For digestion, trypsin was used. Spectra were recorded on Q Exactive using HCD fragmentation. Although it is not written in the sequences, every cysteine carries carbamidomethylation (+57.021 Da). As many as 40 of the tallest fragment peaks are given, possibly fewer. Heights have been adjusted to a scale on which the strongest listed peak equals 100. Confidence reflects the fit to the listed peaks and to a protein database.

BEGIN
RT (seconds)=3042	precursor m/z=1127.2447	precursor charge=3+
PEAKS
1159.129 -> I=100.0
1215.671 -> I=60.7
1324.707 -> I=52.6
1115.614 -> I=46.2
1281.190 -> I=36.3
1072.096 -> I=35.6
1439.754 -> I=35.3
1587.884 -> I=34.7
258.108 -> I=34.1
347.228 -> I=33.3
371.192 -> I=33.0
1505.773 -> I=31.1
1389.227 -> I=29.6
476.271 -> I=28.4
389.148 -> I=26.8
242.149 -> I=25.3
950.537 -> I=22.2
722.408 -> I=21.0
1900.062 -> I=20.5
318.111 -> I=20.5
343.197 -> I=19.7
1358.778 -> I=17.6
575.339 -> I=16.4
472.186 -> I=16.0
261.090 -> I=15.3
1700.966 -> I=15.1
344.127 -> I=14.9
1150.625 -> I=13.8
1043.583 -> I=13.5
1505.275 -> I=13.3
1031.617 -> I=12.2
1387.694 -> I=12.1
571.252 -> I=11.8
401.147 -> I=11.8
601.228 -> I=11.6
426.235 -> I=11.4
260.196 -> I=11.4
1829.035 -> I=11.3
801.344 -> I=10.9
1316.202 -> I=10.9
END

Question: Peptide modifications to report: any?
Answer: No, there is none to report.

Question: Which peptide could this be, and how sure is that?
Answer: IAGEMTESMLSSGSVAQITQGNRPIVFVESIK
Posterior probability: 99%

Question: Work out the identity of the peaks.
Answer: 1159.129 = y22 2+ | 1215.671 = y23 2+ | 1324.707 = y25 2+ | 1115.614 = y21 2+ | 1281.190 = y24 2+ | 1072.096 = y20 2+ | 1439.754 = y27 2+ | 1587.884 = y14 | 258.108 = int AGE | 347.228 = y3 | 371.192 = b4 | 1505.773 = y28 2+ M+1 | 1389.227 = y26 2+ | 476.271 = y4 | 389.148 = int AGEM | 242.149 = b3 | 950.537 = y17 2+ | 722.408 = y6 | 1900.062 = y17 | 318.111 = int GEM | 343.197 = a4 | 1358.778 = y12 | 575.339 = y5 | 261.090 = int EM | 1700.966 = y15 | 1150.625 = y22-NH3 2+ | 1043.583 = y19 2+ | 1505.275 = y28 2+ | 1031.617 = y9 | 260.196 = y2 | 1829.035 = y16 | 801.344 = b8-H2O | 1316.202 = y25-NH3 2+

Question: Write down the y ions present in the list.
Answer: y2, y3, y4, y5, y6, y9, y12, y14, y15, y16, y17, y19, y20, y21, y22, y23, y24, y25, y26, y27 and y28.